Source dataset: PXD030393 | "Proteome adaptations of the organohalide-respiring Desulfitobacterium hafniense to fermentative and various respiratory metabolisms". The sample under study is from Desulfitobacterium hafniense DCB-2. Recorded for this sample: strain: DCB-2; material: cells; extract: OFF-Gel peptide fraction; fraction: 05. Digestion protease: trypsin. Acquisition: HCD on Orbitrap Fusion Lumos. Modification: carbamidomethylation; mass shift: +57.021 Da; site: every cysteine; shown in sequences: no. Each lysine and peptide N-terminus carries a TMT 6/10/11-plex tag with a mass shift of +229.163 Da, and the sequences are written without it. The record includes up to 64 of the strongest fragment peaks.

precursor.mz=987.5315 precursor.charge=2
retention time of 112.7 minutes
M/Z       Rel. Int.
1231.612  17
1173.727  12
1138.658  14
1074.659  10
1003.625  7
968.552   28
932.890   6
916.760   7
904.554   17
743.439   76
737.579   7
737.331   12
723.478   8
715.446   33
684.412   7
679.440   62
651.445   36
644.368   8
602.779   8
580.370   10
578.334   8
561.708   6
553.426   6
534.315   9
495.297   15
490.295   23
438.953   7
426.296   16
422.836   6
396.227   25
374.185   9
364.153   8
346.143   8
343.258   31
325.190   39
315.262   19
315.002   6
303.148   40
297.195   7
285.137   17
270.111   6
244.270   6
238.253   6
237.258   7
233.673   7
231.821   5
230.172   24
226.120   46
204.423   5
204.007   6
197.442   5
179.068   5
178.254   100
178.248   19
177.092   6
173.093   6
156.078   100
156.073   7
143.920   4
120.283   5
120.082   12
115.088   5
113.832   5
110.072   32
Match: LM[Oxidation]PGVPQVAVFDTAFH (0.95)
Modified residues: oxidation on M2
Chemical formula: C89[13C]4H141N20[15N]O24S
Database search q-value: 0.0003
Protein: Acetate kinase (ackA, B8FRT2)
Location: 137-152
Species: Desulfitobacterium hafniense
Peptide ends: one end was not made by the enzyme
Fragment annotation: H immonium (110.072), F immonium (120.082), y1 (156.078), intact tag (230.172), y2-H2O (285.137), y2 (303.148), a1 (315.262), int. VPQ (325.190), b1 (343.258), int. FDT-H2O (346.143), int. FDT (364.153), y3 (374.185), int. PQVA (396.227), b2-CH4SO (426.296), b2 (490.295), int. PQVAV (495.297), int. PGVPQV (578.334), b4-CH4SO (580.370), b4 (644.368), b5-CH4SO (679.440), a5 (715.446), y6 (737.331), b5 (743.439), b7-CH4SO (904.554), b7 (968.552), b8-CH4SO (1003.625), b9-CH4SO (1074.659), b9 (1138.658), b10-CH4SO (1173.727), y11 (1231.612)